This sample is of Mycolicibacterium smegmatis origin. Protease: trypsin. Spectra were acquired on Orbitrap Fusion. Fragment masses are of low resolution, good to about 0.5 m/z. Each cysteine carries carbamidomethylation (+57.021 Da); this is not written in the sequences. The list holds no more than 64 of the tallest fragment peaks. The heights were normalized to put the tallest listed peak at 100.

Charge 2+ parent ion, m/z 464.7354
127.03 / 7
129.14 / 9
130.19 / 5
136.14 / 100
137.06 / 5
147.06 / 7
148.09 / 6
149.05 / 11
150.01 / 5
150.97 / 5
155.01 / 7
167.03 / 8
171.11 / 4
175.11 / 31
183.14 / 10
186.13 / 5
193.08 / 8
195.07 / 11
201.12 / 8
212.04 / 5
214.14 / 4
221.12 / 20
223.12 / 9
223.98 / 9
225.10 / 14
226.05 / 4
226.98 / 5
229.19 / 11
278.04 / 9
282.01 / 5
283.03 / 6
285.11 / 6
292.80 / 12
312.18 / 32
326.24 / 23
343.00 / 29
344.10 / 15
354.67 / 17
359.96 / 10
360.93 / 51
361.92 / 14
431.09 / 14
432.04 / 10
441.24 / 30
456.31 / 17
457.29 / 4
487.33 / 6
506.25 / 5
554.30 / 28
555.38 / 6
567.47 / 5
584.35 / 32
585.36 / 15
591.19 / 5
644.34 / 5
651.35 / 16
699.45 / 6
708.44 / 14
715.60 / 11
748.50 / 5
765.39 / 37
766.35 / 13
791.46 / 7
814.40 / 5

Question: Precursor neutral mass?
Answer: 927.456 Da, which is the difference m/z − 1.00728 multiplied by 2.

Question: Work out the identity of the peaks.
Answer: 175.11 [y(1) +R]; 312.18 [y(2) +H]; 441.24 [y(3) +E]; 554.30 [y(4) +L]; 651.35 [y(5) +P]; 326.24 [y(5)++]; 708.44 [y(6) +G]; 354.67 [y(6)++]; 765.39 [y(7) +G]; 221.12 [b(2) +YG]; 278.04 [b(3) +G]; 193.08 [a(2)]; 555.38 [y(4) isotope]; 766.35 [y(7) isotope]

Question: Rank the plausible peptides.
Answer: YGGPLEHR 99%

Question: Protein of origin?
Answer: NADH/flavin oxidoreductase (MSMEI_6314, I7FN55), residues 200 to 207 (other genes whose proteins hold it: 1).

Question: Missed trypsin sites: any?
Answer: No missed sites.

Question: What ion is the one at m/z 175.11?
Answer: At m/z 175.11: y(1), corresponding to the last residue (R), charge 1+.

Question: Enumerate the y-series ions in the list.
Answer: y1, y2, y3, y4, y5, y6 and y7.